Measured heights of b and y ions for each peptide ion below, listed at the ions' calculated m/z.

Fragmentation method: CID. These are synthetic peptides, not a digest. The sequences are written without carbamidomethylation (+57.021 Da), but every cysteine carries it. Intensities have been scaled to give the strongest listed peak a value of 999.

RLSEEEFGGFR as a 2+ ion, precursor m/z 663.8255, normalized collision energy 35
1. 1170.54|450 "y10"
2. 1152.53|320 "b10"
3. 1057.46|360 "y9"
4. 1005.46|440 "b9"
5. 970.43|100 "y8"
6. 948.44|230 "b8"
7. 891.42|250 "b7"
8. 841.38|559 "y7"
9. 744.35|889 "b6"
10. 712.34|500 "y6"
11. 615.31|490 "b5"
12. 583.30|999 "y5"
13. 576.77|30 "b10^2"
14. 503.24|10 "b9^2"
15. 486.27|380 "b4"
16. 474.72|20 "b8^2"
17. 446.21|10 "b7^2"
18. 436.23|90 "y4"
19. 379.21|40 "y3"
20. 357.22|90 "b3"
21. 322.19|40 "y2"
22. 270.19|40 "b2"

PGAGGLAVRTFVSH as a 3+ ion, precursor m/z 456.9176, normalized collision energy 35
1. 1029.58|80 "y9"
2. 1027.57|20 "b11"
3. 916.50|30 "y8"
4. 845.46|30 "y7"
5. 779.45|20 "b9"
6. 746.39|30 "y6"
7. 636.35|999 "y13^2"
8. 623.35|20 "b8"
9. 607.84|879 "y12^2"
10. 590.29|70 "y5"
11. 572.32|290 "y11^2"
12. 563.82|210 "b12^2"
13. 543.81|120 "y10^2"
14. 524.28|50 "b7"
15. 515.30|100 "y9^2"
16. 514.29|180 "b11^2"
17. 489.25|40 "y4"
18. 440.75|100 "b10^2"
19. 423.24|50 "y7^2"
20. 390.23|90 "b9^2"
21. 373.70|20 "y6^2"
22. 342.18|50 "y3"
23. 340.16|30 "b5"
24. 283.14|30 "b4"
25. 243.11|130 "y2"
26. 226.12|70 "b3"
27. 156.08|230 "y1"
28. 155.08|80 "b2"

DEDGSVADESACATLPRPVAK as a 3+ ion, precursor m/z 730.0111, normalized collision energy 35
1. 972.48|699 "y19^2"
2. 914.96|270 "y18^2"
3. 886.45|140 "y17^2"
4. 842.94|420 "y16^2"
5. 793.40|999 "y15^2"
6. 789.29|10 "b8"
7. 757.89|300 "y14^2"
8. 700.37|90 "y13^2"
9. 674.26|40 "b7"
10. 667.42|30 "y6"
11. 635.85|60 "y12^2"
12. 603.23|70 "b6"
13. 592.33|30 "y11^2"
14. 556.82|40 "y10^2"
15. 504.16|50 "b5"
16. 476.80|10 "y9^2"
17. 417.13|20 "b4"
18. 360.10|30 "b3"
19. 245.08|40 "b2"

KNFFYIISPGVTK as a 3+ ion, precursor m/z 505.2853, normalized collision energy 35
1. 1013.55|20 "b8"
2. 926.51|80 "b7"
3. 814.50|270 "y8"
4. 813.43|539 "b6"
5. 701.42|999 "y7"
6. 700.35|609 "b5"
7. 693.38|60 "y12^2"
8. 684.37|150 "b12^2"
9. 636.36|50 "y11^2"
10. 633.85|80 "b11^2"
11. 588.34|789 "y6"
12. 584.31|20 "b10^2"
13. 562.82|30 "y10^2"
14. 555.80|30 "b9^2"
15. 537.28|90 "b4"
16. 489.29|120 "y9^2"
17. 463.76|490 "b7^2"
18. 407.22|490 "b6^2"
19. 404.25|40 "y4"
20. 390.21|30 "b3"
21. 351.21|390 "y7^2"
22. 350.68|40 "b5^2"
23. 347.23|10 "y3"
24. 294.67|110 "y6^2"
25. 251.16|60 "y5^2"
26. 248.16|40 "y2"
27. 243.15|20 "b2"